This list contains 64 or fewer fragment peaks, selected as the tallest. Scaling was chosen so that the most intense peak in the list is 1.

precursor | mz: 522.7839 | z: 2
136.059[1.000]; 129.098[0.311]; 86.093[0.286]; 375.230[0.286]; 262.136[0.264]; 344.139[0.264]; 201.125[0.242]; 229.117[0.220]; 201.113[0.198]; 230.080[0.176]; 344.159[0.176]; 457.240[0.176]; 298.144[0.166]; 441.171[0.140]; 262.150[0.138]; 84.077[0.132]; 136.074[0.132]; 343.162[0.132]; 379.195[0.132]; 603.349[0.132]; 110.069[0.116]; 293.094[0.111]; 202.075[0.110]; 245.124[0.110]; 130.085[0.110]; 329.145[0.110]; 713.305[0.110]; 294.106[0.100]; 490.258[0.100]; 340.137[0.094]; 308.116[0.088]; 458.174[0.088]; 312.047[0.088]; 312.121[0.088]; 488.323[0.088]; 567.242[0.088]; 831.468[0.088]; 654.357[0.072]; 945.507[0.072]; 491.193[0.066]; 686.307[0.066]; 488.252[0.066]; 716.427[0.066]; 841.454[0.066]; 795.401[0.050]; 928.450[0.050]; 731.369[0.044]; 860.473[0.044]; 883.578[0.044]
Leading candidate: VNDIDLIDK
Probability: 95%
Mods: none
Precursor error: +3.2 ppm
Bonds covered: 7 of 8
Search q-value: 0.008
Taxon: Klebsiella pneumoniae
Assignments: 86.09 L/I immonium, 130.09 y1-NH3, 262.14 y2, 312.12 b3-NH3, 329.15 b3, 375.23 y3, 488.32 y4, 603.35 y5, 716.43 y6, 831.47 y7, 928.45 y8-NH3, 945.51 y8

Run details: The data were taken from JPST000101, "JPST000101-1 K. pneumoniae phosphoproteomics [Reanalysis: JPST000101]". The specimen is from Klebsiella pneumoniae. Recorded for this sample: extract: phosphopeptide enrichment. The peptides result from digestion with trypsin. Instrument of acquisition: TripleTOF 5600.